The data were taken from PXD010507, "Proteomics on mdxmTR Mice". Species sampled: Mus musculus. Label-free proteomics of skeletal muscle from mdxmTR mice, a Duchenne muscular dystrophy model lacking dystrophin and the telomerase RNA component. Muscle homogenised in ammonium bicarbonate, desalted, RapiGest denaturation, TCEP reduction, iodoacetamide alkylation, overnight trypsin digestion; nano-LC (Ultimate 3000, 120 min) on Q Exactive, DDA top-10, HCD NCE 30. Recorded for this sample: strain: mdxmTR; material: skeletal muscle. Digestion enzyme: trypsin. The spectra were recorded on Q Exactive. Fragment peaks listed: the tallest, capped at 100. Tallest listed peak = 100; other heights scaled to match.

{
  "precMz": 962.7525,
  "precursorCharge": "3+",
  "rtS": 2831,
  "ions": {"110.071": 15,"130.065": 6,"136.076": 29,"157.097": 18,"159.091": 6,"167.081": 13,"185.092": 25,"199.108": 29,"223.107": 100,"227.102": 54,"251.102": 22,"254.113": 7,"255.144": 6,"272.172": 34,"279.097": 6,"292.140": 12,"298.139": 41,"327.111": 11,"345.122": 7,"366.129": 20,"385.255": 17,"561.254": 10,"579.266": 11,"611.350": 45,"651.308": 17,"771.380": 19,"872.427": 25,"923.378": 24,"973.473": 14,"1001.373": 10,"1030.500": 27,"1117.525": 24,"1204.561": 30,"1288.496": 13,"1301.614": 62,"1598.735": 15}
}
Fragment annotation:
  272.17 y2 +PR
  385.26 y3 +L
  611.35 y5 +PE
  771.38 y6 +C[Carbamidomethyl]
  872.43 y7 +T
  973.47 y8 +T
  1030.50 y9 +G
  1117.53 y10 +S
  1204.56 y11 +S
  1301.61 y12 +P
  651.31 y12(2+)
  1598.74 y15 +PEA
  251.10 b2 +SY
  366.13 b3 +D
  1001.37 b9
  1288.50 b11 +WT
  255.14 y2-NH3
  223.11 a2
  157.10 internal-PS-CO
  167.08 internal-PS-H2O
  185.09 internal-PS
  199.11 internal-TP
  227.10 internal-PE
  279.10 internal-YD
  292.14 internal-PGH
  298.14 internal-PEA
  327.11 internal-PSC[Carbamidomethyl]-H2O
  345.12 internal-PSC[Carbamidomethyl]
  579.27 internal-PGHWT
  110.07 immonium H
  136.08 immonium Y
  159.09 immonium W
Best candidate: SYDPSC[Carbamidomethyl]PGHWTPEAPSSGTTC[Carbamidomethyl]PELPR [99%]
Formula: C123H180N34O43S2
Protein's organism: Mus musculus
Stretches of unproven order: S1-Y2, P4-H9, W10-T11, P12-A14, P22-E23, P25-R26